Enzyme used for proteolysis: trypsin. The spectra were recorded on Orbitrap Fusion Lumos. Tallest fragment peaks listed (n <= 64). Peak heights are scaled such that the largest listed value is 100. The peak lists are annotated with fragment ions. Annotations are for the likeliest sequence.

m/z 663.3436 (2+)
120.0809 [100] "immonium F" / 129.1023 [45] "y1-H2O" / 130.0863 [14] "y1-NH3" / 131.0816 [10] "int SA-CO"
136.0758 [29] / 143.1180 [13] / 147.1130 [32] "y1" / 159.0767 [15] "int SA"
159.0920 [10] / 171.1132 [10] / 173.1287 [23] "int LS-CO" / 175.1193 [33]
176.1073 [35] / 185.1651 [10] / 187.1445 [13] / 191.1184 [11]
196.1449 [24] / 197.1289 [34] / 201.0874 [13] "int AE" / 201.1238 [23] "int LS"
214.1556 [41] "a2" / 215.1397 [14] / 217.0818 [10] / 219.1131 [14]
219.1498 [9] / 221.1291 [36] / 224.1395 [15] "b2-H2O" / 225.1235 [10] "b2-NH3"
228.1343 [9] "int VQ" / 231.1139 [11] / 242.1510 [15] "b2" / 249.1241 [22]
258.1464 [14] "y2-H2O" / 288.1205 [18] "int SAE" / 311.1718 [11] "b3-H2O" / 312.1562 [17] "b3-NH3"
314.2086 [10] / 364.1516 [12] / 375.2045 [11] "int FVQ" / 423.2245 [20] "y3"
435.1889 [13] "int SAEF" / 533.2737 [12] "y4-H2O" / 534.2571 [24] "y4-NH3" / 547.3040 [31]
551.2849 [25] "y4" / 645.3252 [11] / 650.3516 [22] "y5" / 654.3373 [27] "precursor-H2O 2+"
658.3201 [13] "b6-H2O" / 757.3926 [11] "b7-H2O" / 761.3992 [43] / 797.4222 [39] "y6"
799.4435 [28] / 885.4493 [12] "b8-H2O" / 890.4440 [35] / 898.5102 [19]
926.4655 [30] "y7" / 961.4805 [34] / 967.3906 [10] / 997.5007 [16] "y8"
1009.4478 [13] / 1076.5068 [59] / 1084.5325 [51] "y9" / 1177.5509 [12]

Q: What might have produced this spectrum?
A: QLSAEFVQFEK (0.99)